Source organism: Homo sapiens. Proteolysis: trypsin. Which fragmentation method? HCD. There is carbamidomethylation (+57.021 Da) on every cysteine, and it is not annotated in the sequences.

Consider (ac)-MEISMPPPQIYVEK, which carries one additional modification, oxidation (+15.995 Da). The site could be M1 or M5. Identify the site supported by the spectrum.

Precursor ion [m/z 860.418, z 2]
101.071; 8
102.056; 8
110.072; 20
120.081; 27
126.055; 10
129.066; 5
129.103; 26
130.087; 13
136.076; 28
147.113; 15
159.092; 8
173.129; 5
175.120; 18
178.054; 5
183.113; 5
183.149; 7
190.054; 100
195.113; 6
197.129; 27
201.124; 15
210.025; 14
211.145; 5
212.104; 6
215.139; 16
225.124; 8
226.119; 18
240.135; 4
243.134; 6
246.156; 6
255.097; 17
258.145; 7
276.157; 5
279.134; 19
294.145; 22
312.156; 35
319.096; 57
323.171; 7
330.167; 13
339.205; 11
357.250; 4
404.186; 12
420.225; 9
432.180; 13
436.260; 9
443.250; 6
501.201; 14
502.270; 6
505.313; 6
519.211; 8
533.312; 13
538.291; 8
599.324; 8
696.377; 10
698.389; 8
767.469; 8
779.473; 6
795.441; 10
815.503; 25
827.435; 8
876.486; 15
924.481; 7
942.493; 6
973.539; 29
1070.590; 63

The observation of b1+ at 190.054, b2+ at 319.096 and b3+ at 432.180 is consistent with M1 and inconsistent with M5. The site turns out to be M1: (ac)-M(ox)EISMPPPQIYVEK.

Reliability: 0.99
Ions assigned: 101.071 = Imm-Q | 102.056 = Imm-E | 129.103 = y1-H2O+ | 130.087 = y1-NH3+ | 136.076 = Imm-Y | 147.113 = y1+ | 173.129 = internal IS-CO | 183.113 = internal IS-H2O | 190.054 = b1+ | 195.113 = internal PP | 201.124 = internal IS | 215.139 = internal EI-CO | 225.124 = internal EI-H2O | 226.119 = internal PQ | 243.134 = internal EI | 255.097 = b2-CH4SO+ | 258.145 = y2-H2O+ | 276.157 = y2+ | 312.156 = internal EIS-H2O | 319.096 = b2+ | 323.171 = internal PPQ | 330.167 = internal EIS | 339.205 = internal PQI | 404.186 = a3+ | 420.225 = internal PPPQ | 432.180 = b3+ | 436.260 = internal PPQI | 501.201 = b4-H2O+ | 502.270 = internal PQIY | 519.211 = b4+ | 533.312 = internal PPPQI | 538.291 = y4+ | 599.324 = internal PPQIY | 696.377 = internal PPPQIY | 698.389 = internal PPQIYV | 876.486 = y7+ | 973.539 = y8+ | 1070.590 = y9+